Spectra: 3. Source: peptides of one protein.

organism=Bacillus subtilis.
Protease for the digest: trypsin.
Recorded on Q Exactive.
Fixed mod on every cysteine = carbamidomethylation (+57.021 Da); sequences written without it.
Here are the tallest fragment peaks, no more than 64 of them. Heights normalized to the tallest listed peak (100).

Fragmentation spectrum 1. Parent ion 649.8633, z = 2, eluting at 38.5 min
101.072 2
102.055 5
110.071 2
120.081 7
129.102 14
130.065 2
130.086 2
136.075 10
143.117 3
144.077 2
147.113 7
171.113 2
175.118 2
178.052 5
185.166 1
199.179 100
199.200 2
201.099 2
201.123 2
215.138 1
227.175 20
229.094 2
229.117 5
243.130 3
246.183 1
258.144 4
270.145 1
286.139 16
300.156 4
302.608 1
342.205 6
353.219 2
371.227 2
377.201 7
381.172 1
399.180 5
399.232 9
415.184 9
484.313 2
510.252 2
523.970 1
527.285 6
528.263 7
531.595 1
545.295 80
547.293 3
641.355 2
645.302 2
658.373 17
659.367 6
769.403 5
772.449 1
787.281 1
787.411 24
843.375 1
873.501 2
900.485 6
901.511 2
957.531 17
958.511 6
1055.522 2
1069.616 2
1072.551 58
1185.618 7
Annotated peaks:
ion	m/z
y1	147.113
y3	377.201
y5	545.295
y6	658.373
y7	787.411
y9	957.531
y10	1072.551
y11	1185.618
b2	227.175
b3	342.205
b4	399.232
b6	641.355
y1-H2O	129.102
y1-NH3	130.086
y2-H2O	258.144
y5-H2O	527.285
y5-NH3	528.263
y7-H2O	769.403
y10-NH3	1055.522
a2	199.179
a4	371.227
int. GL-CO	143.117
int. GL	171.113
int. ID-CO	201.123
int. ID	229.117
int. PAT	270.145
int. IDG	286.139
int. GLE	300.156
int. DGLE	415.184
immonium E	102.055
Ranked matches:
1) IIDGLEIPATEK [0.99]

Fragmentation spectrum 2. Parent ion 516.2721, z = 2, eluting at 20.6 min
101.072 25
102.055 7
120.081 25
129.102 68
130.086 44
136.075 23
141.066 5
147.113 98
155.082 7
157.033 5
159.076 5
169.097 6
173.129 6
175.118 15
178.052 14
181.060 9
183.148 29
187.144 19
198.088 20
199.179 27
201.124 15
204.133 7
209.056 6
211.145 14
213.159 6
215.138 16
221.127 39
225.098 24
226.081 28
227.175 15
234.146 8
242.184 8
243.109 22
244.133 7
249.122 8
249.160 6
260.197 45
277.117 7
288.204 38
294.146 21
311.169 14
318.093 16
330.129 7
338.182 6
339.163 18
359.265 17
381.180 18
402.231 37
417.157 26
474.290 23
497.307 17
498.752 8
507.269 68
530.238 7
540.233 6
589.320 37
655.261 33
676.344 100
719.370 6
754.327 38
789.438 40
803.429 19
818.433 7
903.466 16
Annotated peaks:
ion	m/z
y1	147.113
y2	260.197
y3	359.265
y4	474.290
y5	589.320
y6	676.344
y7	789.438
b2	243.109
y1-H2O	129.102
y1-NH3	130.086
y2-H2O	242.184
b2-H2O	225.098
b2-NH3	226.081
b3-H2O	338.182
b3-NH3	339.163
b6-H2O	655.261
a1	101.072
prec-H2O++	507.269
int. LS-CO	173.129
int. LS	201.124
int. VI	213.159
int. SDD	318.093
int. DDV	330.129
Ranked matches:
1) QNLSDDVIK [0.99]

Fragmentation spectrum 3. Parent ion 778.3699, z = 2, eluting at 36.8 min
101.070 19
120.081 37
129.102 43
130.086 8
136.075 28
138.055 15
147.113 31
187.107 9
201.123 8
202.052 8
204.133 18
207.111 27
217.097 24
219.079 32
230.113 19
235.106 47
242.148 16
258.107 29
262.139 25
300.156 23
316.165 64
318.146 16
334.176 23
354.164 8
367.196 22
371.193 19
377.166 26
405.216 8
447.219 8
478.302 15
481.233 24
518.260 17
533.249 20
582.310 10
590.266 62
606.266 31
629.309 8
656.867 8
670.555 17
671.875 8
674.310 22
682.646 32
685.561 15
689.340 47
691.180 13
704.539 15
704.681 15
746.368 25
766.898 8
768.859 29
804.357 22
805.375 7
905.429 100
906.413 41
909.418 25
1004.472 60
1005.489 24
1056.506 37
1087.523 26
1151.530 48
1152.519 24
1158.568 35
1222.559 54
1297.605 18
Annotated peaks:
ion	m/z
y1	147.113
y2	262.139
y3	377.166
y5	533.249
y7	689.340
y9	905.429
y10	1004.472
y11	1151.530
y12	1222.559
b2	235.106
b3	334.176
b4	405.216
y1-H2O	129.102
y1-NH3	130.086
y11-CH4SO	1087.523
y12-CH4SO	1158.568
b2-H2O	217.097
b3-H2O	316.165
b10-H2O	1005.489
a2	207.111
prec-CH4SO++	746.368
int. SV	187.107
int. VT	201.123
int. AM[+15.9949]	219.079
int. VAM[+15.9949]	318.146
immonium F	120.081
Ranked matches:
1) FSVAM[+15.9949]VTDVGGVDDK [0.99]

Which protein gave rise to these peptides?
ABC transporter guanosine-binding protein NupN (nupN, O05252).

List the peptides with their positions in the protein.
FSVAMVTDVGGVDDK (39-53), QNLSDDVIK (323-331), IIDGLEIPATEK (340-351).

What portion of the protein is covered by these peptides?
Coverage by residue: 36 of 359 (10%).